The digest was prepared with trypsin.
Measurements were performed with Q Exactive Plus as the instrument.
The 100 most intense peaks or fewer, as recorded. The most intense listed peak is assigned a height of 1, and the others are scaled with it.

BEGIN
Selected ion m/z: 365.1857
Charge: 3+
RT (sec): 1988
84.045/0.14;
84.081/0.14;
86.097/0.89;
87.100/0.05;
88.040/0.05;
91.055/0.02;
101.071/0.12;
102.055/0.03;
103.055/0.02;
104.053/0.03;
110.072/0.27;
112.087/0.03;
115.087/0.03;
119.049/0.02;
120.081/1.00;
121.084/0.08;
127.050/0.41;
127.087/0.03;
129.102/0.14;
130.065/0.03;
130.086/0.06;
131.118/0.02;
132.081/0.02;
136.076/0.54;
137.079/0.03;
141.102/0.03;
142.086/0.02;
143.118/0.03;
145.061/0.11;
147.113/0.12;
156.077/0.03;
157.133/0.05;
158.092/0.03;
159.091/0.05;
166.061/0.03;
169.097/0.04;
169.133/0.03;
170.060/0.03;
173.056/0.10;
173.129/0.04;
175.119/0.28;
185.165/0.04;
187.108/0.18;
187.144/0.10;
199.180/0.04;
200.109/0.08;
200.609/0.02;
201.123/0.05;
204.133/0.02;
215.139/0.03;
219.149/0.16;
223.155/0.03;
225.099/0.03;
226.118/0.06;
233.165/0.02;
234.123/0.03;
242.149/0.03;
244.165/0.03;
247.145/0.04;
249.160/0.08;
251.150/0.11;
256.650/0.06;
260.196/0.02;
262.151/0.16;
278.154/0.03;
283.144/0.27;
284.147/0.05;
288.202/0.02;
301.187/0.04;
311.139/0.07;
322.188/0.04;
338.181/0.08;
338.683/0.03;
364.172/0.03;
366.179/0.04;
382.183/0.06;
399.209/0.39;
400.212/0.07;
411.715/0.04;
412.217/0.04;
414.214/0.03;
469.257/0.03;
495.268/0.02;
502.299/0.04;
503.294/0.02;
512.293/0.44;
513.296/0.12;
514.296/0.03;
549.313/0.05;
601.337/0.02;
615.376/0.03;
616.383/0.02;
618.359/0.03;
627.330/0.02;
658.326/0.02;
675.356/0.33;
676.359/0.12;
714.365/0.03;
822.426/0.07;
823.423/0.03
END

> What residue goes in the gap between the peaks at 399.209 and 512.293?
Subtraction gives 113.084, which matches the residue mass of leucine or isoleucine (L/I) (113.084).

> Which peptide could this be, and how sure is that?
GDVFYLHSR
Confidence: 99%

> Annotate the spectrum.
y1: 175.119
y2: 262.151
y3: 399.209
y3^2: 200.109
y4: 512.293
y4^2: 256.650
y5: 675.356
y5^2: 338.181
y6: 822.426
y6^2: 411.715
b2: 173.056
y1-17: 158.092
y3-17: 382.183
y4-17: 495.268
y5-17: 658.326
a2: 145.061
VF-28 internal: 219.149
LH-28 internal: 223.155
HS internal: 225.099
VF internal: 247.145
LH internal: 251.150
FY-28 internal: 283.144
FY internal: 311.139
YLH internal: 414.214
Imm-L/I: 86.097
Imm-D: 88.040
Imm-H: 110.072
Imm-R-17: 112.087
Imm-F: 120.081
Imm-Y: 136.076
Imm-L/I isotope: 87.100
Imm-F isotope: 121.084
Imm-Y isotope: 137.079
y3^2 isotope: 200.609
FY-28 internal isotope: 284.147
y5^2 isotope: 338.683
y3 isotope: 400.212
y4 isotope: 513.296
y4 2nd isotope: 514.296
y5 isotope: 676.359
y6 isotope: 823.423

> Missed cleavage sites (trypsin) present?
Missed cleavages: none.